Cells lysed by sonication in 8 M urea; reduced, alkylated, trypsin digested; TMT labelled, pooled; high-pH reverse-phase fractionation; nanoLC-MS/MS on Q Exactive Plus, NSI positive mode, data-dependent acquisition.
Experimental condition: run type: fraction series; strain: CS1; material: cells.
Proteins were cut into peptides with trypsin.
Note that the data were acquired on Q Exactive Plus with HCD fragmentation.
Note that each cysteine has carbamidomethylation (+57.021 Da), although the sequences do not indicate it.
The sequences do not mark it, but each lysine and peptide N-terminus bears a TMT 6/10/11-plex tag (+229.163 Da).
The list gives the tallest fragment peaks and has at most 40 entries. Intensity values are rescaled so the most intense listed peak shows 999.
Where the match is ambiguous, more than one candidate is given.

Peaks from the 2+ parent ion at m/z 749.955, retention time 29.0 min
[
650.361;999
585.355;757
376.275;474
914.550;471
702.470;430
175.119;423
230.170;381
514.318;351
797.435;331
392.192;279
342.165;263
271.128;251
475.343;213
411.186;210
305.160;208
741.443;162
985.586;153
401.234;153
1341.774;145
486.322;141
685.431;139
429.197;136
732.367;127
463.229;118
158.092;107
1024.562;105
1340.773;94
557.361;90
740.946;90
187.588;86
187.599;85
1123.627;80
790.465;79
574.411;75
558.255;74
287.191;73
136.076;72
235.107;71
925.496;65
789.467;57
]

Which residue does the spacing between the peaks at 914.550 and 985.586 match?
A residue mass of 71.037, that of alanine (A), matches the observed gap of 71.036.

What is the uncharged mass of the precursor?
1497.895 Da. Working: subtract the proton mass 1.00728 from the m/z, then multiply by 2.

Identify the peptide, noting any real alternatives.
GNLAPDGAVVK
Probability correct: 99%

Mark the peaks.
  585.355 b4
  376.275 y1
  914.550 y7
  702.470 y5
  230.170 cleaved tag
  514.318 b3
  797.435 b6
  475.343 y2
  741.443 p-17^2
  985.586 y8
  401.234 b2
  486.322 a3
  1024.562 b9
  557.361 a4
  740.946 p-18^2
  1123.627 b10
  574.411 y3
  287.191 b1
  925.496 b8

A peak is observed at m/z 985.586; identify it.
The peak at m/z 985.586 is y8: the last 8 residues (APDGAVVK), charge 1+.

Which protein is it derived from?
Dihydroxy-acid dehydratase (ilvD, A0A6P1ZKK4), residues 380 to 390.

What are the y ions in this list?
y1, y2, y3, y5, y7 and y8.

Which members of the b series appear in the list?
b1, b2, b3, b4, b6, b8, b9 and b10.